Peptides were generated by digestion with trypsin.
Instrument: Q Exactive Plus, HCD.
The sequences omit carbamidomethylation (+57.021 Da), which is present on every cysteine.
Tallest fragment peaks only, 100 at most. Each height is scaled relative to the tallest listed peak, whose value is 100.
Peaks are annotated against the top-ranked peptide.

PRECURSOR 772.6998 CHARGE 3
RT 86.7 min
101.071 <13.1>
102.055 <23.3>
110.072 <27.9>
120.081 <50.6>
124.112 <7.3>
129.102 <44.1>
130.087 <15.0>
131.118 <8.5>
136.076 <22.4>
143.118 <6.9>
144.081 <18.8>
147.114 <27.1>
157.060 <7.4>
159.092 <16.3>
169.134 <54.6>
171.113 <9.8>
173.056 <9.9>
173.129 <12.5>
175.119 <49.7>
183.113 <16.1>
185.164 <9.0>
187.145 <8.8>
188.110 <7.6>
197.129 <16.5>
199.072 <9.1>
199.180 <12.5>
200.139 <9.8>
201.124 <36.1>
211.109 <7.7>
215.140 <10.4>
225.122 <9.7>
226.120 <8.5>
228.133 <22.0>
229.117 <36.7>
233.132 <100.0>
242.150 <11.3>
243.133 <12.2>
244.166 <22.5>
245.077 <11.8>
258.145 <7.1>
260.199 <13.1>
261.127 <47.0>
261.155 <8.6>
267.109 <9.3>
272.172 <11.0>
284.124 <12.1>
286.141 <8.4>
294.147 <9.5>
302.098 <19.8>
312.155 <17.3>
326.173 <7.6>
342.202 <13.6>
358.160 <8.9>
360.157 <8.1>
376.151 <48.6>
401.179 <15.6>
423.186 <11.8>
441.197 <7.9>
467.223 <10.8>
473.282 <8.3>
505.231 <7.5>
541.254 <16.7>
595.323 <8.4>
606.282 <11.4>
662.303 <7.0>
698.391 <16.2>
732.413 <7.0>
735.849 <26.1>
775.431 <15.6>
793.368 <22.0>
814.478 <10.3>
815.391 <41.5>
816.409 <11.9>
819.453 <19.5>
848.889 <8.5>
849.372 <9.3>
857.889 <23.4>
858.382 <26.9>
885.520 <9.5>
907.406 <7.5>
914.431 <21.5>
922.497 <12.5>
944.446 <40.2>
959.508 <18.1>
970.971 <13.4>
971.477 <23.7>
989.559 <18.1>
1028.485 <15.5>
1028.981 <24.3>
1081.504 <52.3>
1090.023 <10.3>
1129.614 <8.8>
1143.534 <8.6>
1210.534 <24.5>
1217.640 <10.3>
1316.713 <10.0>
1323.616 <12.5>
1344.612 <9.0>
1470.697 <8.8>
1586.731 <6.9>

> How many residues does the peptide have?
18 residues in total.

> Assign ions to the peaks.
175.12: y1+ +R, 467.22: y3+ +YE, 595.32: y4+ +K, 815.39: y6+ +GY, 944.45: y7+ +E, 1081.50: y8+ +H, 541.25: y8++, 1210.53: y9+ +E, 1323.62: y10+ +L, 1470.70: y11+ +F, 735.85: y11++, 793.37: y12++ +D, 857.89: y13++ +E, 914.43: y14++ +L, 970.97: y15++ +L, 1028.49: y16++ +D, 261.13: b2+ +M[Oxidation]L, 376.15: b3+ +D, 848.89: y13-H2O++, 849.37: y13-NH3++, 197.13: b2-CH4SO+, 312.16: b3-CH4SO+, 233.13: a2+, 342.20: internal LDL, 358.16: internal LED, 505.23: internal LEDF, 102.06: Imm-E, 110.07: Imm-H, 120.08: Imm-F, 136.08: Imm-Y, 971.48: y15++ iso1, 1028.98: y16++ iso1

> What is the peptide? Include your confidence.
M[Oxidation]LDLLEDFLEHEGYKYER (confident, 99%)

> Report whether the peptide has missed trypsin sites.
The sequence shows 1: after K15.

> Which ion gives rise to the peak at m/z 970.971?
Identity of m/z 970.971: y15++ - the last 15 residues (LLEDFLEHEGYKYER), charge 2+.